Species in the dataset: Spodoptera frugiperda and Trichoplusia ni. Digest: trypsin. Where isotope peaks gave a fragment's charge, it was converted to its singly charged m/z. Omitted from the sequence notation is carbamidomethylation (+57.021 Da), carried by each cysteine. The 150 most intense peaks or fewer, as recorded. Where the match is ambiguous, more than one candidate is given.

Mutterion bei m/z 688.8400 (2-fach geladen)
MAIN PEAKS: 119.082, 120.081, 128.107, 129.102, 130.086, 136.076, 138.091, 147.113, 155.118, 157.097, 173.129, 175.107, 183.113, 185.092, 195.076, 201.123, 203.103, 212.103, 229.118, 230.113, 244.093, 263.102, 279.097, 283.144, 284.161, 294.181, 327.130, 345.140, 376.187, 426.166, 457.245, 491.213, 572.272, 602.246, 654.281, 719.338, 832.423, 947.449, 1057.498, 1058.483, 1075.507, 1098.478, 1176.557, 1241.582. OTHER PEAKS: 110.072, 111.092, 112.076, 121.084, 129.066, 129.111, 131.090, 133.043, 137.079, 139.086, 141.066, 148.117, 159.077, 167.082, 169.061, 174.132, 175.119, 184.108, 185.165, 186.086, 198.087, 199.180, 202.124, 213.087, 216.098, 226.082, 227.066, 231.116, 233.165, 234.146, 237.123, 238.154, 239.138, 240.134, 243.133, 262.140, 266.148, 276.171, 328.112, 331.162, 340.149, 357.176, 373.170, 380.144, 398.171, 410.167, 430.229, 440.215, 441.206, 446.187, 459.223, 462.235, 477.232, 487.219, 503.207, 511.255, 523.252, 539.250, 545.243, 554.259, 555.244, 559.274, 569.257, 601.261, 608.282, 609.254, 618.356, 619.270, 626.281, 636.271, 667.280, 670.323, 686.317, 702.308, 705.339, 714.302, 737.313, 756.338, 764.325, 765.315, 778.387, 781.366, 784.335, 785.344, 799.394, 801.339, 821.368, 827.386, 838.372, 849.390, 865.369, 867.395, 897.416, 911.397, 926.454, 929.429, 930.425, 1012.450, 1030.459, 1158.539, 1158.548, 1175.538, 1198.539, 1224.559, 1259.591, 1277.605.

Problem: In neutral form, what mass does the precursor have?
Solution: M = (m/z − 1.00728) × 2 = 1375.665 Da.

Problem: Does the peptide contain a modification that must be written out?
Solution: Modifications to report: none.

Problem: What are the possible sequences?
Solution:
#1 VTTQDLFDYFK: 0.99

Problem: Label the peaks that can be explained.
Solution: a2 = 173.129, y7 = 947.449, F immonium = 120.081, b2 = 201.123, y2 = 294.181, y3 = 457.245, y1 = 147.113, y5 = 719.338, b2-H2O = 183.113, Y immonium = 136.076, y4 = 572.272, y1-NH3 = 130.086, y6 = 832.423, internal TQ = 230.113, internal TQD = 345.140, y1-H2O = 129.102, y8-NH3 = 1058.483, y9 = 1176.557, internal DLF = 376.187, internal FDY = 426.166, internal DLFD = 491.213, b3-H2O = 284.161, y8-H2O = 1057.498, internal TT-H2O = 185.092, internal DL = 229.118, internal QD = 244.093, internal TT-CO = 175.107, internal TQ-H2O = 212.103, y8 = 1075.507, internal TT = 203.103, internal FD = 263.102, internal DY = 279.097, internal TQD-H2O = 327.130, internal QDL = 357.176, y10 = 1277.605, internal TTQD = 446.187, y2-H2O = 276.171, a2 iso1 = 174.132, internal TTQ = 331.162, y4-NH3 = 555.244, y4-H2O = 554.259, internal LFDY = 539.250, F immonium iso1 = 121.084, b4 = 430.229, b2 iso1 = 202.124, y9-H2O = 1158.539, internal TQ iso1 = 231.116, y5-NH3 = 702.308, y1 iso1 = 148.117, Y immonium iso1 = 137.079, y3-NH3 = 440.215, y7-NH3 = 930.425, y1-NH3 iso1 = 131.090, internal QD-CO = 216.098, y10-H2O = 1259.591